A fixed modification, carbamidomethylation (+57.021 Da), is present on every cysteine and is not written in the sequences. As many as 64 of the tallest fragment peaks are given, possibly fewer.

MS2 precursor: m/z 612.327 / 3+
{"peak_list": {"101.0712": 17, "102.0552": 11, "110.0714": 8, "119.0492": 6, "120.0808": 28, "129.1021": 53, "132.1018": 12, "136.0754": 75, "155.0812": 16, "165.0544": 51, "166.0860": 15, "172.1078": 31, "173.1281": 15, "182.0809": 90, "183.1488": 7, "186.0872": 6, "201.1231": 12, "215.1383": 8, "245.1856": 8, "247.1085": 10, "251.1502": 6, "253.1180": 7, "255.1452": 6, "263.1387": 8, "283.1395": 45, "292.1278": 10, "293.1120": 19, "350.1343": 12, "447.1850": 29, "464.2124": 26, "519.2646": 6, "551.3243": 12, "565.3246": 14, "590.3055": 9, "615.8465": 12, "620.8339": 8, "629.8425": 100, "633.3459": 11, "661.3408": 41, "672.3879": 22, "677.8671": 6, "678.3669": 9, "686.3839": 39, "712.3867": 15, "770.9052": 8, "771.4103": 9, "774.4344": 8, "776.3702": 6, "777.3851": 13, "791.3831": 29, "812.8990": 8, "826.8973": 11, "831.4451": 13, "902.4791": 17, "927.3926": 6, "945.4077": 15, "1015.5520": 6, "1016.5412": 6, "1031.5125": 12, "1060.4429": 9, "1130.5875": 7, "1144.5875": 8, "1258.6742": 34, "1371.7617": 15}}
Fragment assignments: [(182.0809, "y1"), (464.2124, "y4"), (1016.5412, "b8"), (565.3246, "b9^2+"), (1258.6742, "b10"), (629.8425, "b10^2+"), (1371.7617, "b11"), (686.3839, "b11^2+"), (292.1278, "y2-18"), (293.1120, "y2-17"), (350.1343, "y3-17"), (447.1850, "y4-17"), (620.8339, "b10-18^2+"), (677.8671, "b11-17^2+"), (155.0812, "internal PG"), (186.0872, "internal GQ"), (283.1395, "internal PGQ"), (101.0712, "Q immonium"), (102.0552, "E immonium"), (120.0808, "F immonium"), (136.0754, "Y immonium"), (678.3669, "b11-17^2+ 13C")]
Ranking:
1. KVEFLRNELEIPGQY 90%
Chemical formula: C84H131N21O25
Calculated mass: 1833.9625 Da
Bond coverage: 5 of 14
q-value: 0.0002
Source protein: DNA-dependent protein kinase catalytic subunit (PRKDC, P78527)
Location: 3691-3705

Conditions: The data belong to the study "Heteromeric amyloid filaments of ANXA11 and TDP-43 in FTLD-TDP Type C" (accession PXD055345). This one is from Homo sapiens. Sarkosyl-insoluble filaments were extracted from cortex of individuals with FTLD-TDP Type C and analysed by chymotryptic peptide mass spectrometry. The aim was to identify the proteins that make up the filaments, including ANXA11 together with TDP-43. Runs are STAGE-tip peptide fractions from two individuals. The sample: material: prefrontal cortex, sarkosyl-insoluble filament extract; clinical group: FTLD-TDP type C; extract: sarkosyl-insoluble, chymotrypsin digest; fraction: 4. The proteins had been digested by chymotrypsin. The peptide ions were fragmented by HCD; the mass spectrometer was Q Exactive Plus.